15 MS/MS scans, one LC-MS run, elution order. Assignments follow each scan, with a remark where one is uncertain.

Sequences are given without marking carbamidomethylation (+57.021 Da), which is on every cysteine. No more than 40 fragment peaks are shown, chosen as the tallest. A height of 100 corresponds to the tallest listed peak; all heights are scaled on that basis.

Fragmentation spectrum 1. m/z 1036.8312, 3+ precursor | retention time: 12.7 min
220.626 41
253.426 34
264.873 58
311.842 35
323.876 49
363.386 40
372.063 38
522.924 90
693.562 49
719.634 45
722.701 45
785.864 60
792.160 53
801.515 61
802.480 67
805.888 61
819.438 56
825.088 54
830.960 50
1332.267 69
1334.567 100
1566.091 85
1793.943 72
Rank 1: unidentified

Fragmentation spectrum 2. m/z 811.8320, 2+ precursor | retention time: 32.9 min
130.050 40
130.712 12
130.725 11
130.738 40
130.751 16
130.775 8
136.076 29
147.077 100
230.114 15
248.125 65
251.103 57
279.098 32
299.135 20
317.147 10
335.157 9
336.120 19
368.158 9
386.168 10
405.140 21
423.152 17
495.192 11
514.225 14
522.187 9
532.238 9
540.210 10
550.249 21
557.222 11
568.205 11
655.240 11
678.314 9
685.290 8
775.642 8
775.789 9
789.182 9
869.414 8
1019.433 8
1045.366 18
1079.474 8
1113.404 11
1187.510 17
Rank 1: unassigned

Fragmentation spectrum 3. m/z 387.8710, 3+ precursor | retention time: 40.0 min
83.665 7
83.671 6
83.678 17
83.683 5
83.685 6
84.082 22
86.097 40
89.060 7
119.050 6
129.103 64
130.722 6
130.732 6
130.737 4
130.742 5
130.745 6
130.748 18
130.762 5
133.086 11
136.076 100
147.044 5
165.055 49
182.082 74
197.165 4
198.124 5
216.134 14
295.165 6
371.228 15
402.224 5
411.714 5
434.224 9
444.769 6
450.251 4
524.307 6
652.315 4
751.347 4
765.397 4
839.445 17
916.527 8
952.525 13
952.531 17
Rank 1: SKYNM(ox)KVLY [90%]
Monoisotopic mass: 1160.5900 Da
Error: +1.0 ppm
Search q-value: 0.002
Fragment annotation: 182.082 is y1, 295.165 is y2, 216.134 is b2, 434.224 is b7^2, 198.124 is b2-H2O, 751.347 is b6-NH3, 916.527 is b8-CH4SO, 84.082 is Imm-K-NH3, 86.097 is Imm-L/I, 136.076 is Imm-Y

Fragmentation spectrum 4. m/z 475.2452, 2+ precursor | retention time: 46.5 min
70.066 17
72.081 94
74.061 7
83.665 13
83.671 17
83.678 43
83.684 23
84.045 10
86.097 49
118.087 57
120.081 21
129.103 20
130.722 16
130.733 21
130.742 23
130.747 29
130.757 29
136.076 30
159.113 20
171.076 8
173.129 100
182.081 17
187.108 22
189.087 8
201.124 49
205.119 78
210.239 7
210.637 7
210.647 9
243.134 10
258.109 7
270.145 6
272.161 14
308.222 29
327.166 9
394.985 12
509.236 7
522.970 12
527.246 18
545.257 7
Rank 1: SLAEGSVTSV [90%]
Monoisotopic mass: 948.4764 Da
Error: -0.6 ppm
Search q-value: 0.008
Fragment annotation: 118.087 is y1, 205.119 is y2, 201.124 is b2, 272.161 is b3, 545.257 is b6, 187.108 is y2-H2O, 527.246 is b6-H2O, 173.129 is a2, 171.076 is internal TS-H2O, 189.087 is internal TS, 258.109 is internal AEG, 72.081 is Imm-V, 74.061 is Imm-T, 84.045 is Imm-E-H2O, 86.097 is Imm-L/I

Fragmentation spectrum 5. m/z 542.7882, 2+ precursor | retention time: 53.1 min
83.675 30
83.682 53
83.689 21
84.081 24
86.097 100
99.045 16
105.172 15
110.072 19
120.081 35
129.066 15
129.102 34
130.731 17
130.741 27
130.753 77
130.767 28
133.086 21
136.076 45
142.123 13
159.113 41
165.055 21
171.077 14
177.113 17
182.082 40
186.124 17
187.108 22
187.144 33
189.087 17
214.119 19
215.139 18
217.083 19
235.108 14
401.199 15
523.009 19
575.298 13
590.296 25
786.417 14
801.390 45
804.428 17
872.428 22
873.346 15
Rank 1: no reliable match

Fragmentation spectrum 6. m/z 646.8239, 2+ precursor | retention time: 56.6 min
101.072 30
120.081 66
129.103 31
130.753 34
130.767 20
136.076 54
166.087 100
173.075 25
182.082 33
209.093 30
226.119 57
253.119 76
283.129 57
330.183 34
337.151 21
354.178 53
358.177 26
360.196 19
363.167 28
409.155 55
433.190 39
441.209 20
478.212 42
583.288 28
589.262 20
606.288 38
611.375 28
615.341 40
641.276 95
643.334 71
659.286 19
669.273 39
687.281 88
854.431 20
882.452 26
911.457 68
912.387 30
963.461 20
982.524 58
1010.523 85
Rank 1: RNMQLPNGVTY [95%]
Monoisotopic mass: 1291.6343 Da
Error: -0.8 ppm
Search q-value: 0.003
Fragment annotation: 182.082 is y1, 283.129 is y2, 643.334 is b5, 854.431 is b7, 911.457 is b8, 1010.523 is b9, 615.341 is a5, 982.524 is a9, 101.072 is Imm-Q, 136.076 is Imm-Y

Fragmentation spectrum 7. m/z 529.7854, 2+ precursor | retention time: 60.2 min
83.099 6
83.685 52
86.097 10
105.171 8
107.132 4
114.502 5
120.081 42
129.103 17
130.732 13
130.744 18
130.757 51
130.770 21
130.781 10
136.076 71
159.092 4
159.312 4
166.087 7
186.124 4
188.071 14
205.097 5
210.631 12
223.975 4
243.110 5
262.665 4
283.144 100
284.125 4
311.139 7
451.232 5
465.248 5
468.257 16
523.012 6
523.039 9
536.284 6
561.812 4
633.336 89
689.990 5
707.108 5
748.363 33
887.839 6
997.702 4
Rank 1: no confident match

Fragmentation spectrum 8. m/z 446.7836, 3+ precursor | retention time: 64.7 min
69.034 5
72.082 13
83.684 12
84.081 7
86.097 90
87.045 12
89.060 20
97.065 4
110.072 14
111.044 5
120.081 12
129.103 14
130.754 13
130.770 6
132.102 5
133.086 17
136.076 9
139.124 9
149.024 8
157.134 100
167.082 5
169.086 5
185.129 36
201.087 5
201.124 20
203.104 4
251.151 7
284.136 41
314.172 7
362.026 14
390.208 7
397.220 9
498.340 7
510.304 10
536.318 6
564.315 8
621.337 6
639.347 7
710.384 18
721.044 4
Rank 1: no reliable match

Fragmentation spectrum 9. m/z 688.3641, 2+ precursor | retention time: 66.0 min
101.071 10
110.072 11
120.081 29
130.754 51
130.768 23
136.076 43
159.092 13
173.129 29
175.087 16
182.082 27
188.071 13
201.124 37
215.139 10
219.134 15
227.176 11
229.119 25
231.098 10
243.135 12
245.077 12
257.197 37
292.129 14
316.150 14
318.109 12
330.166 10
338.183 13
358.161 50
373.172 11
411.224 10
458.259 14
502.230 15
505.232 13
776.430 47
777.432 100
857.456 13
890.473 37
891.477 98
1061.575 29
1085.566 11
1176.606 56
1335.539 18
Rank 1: VTDGINPLIDRY [98%]
Monoisotopic mass: 1374.7143 Da
Error: -0.5 ppm
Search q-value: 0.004
Fragment annotation: 182.082 is y1, 338.183 is y2, 776.430 is y6, 890.473 is y7, 201.124 is b2, 316.150 is b3, 373.172 is b4, 173.129 is a2, 136.076 is Imm-Y

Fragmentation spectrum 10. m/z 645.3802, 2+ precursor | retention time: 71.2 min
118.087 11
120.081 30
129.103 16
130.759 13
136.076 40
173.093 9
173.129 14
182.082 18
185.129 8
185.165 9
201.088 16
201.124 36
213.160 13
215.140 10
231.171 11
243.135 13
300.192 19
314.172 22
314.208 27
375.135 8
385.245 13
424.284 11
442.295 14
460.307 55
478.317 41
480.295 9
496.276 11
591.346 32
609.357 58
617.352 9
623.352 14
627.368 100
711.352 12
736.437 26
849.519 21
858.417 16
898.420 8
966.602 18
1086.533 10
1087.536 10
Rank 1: unidentified

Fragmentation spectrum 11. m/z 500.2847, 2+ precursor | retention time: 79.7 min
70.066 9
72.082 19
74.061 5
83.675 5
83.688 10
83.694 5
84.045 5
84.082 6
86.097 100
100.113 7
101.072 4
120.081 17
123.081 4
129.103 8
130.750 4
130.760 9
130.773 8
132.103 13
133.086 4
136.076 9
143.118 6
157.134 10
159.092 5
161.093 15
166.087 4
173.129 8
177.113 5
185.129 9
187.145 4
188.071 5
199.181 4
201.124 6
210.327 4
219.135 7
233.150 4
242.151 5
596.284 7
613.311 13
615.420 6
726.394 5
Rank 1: QLWQGIIAA [70%]
Fragment annotation: 161.093 is y2, 242.151 is b2, 613.311 is b5, 726.394 is b6, 596.284 is b5-NH3, 101.072 is a1, 157.134 is internal IA-CO, 185.129 is internal IA, 84.045 is Imm-Q-NH3, 86.097 is Imm-L/I, 159.092 is Imm-W

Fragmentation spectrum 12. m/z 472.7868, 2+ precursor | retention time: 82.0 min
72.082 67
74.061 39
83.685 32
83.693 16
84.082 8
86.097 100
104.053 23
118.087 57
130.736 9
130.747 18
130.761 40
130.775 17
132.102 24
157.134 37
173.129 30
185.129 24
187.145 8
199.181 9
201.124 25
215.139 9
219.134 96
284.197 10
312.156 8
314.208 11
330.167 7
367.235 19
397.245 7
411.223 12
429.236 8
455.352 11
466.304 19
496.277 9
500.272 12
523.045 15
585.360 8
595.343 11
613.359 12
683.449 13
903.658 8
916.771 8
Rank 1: LSLDALLTV [98%]
Monoisotopic mass: 943.5590 Da
Error: +0.1 ppm
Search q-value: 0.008
Fragment annotation: 118.087 is y1, 219.134 is y2, 201.124 is b2, 314.208 is b3, 429.236 is b4, 500.272 is b5, 613.359 is b6, 411.223 is b4-H2O, 595.343 is b6-H2O, 173.129 is a2, 585.360 is a6, 157.134 is internal AL-CO, 185.129 is internal AL, 187.145 is internal LT-CO, 215.139 is internal LT, 72.082 is Imm-V, 74.061 is Imm-T, 86.097 is Imm-L/I

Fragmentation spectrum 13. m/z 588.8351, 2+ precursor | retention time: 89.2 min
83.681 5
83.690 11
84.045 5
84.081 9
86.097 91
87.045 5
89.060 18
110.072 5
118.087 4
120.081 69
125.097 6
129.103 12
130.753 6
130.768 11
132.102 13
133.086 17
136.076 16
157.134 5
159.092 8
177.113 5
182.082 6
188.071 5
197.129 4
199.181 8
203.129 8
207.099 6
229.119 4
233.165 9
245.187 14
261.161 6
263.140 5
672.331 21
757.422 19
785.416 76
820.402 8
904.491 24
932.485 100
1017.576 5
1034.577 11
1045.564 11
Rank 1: RLSEEGIFLL [85%]
Monoisotopic mass: 1175.6550 Da
Error: +0.5 ppm
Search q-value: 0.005
Fragment annotation: 132.102 is y1, 245.187 is y2, 672.331 is b6, 785.416 is b7, 932.485 is b8, 1045.564 is b9, 757.422 is a7, 904.491 is a8, 1017.576 is a9, 233.165 is internal IF-CO, 261.161 is internal IF, 84.045 is Imm-E-H2O, 86.097 is Imm-L/I, 120.081 is Imm-F

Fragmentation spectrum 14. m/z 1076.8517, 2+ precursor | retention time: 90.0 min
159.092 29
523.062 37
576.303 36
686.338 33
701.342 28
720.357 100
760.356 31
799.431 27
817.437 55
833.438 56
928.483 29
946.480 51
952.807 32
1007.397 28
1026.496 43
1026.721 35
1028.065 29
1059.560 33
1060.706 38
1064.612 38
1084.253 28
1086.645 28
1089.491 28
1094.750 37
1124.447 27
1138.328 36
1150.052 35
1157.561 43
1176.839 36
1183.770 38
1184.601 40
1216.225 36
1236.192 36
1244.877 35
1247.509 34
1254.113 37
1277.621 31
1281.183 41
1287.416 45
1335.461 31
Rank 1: no reliable match

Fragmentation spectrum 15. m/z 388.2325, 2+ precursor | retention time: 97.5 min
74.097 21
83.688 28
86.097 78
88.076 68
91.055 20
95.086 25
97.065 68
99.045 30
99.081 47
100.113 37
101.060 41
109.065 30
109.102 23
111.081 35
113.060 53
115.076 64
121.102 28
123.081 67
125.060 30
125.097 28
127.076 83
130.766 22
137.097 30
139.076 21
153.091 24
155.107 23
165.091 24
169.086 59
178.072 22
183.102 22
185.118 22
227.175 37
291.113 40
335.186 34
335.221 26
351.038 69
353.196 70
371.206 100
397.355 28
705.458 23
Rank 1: no peptide assigned

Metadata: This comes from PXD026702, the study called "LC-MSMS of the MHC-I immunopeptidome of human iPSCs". The biological material was derived from Homo sapiens. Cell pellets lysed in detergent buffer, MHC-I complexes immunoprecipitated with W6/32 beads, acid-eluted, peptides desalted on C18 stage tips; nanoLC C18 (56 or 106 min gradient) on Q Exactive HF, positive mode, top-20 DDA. No protease was added before measurement. The mass spectrometer used for acquisition was Q Exactive HF.